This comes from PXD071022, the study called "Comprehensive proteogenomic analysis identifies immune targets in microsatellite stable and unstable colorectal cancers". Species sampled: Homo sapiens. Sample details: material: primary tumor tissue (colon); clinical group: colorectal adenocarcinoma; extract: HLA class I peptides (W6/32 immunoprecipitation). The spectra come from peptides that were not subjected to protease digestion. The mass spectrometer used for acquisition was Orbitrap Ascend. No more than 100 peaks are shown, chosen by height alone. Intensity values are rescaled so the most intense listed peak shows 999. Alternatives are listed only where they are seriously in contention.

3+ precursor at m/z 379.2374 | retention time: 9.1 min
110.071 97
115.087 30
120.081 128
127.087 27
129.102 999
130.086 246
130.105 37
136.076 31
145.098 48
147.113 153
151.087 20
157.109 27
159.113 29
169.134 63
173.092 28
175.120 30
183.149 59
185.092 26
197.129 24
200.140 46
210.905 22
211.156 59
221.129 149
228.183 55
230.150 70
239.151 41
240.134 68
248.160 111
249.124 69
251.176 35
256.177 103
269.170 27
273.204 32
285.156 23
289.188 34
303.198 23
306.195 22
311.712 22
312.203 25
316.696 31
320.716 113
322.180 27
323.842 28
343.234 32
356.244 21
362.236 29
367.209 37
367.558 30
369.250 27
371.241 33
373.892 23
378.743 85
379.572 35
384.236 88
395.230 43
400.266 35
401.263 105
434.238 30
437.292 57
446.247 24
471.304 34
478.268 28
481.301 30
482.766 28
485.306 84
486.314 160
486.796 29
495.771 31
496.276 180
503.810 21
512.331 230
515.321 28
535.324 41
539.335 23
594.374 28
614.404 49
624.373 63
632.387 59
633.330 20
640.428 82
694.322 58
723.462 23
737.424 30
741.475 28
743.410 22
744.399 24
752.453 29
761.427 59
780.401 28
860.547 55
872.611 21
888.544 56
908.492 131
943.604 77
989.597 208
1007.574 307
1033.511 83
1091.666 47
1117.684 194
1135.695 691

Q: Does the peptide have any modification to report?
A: The answer is no.

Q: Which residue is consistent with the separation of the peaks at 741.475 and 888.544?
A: The residue mass of phenylalanine (F) is 147.068, which matches the gap of 147.069.

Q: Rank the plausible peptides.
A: RVQKKTFTK, 0.99

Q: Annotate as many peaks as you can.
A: b2-NH3^2 120.08 | y1-H2O 129.10 | y1-NH3 130.09 | y1-H2O iso1 130.11 | y1 147.11 | a2 228.18 | y2-H2O 230.15 | b2-NH3 239.15 | y2 248.16 | b2 256.18 | b5-H2O^2 311.71 | b5-NH3^2 312.20 | b5^2 320.72 | a3 356.24 | b6-H2O^2 362.24 | b3-NH3 367.21 | b6^2 371.24 | b3 384.24 | y3 395.23 | y4-H2O 478.27 | y8-H2O^2 481.30 | y4 496.28 | b4 512.33 | y5 624.37 | b5 640.43 | b6-H2O 723.46 | b6 741.48 | a7 860.55 | b7 888.54 | b8 989.60 | precursor 1135.70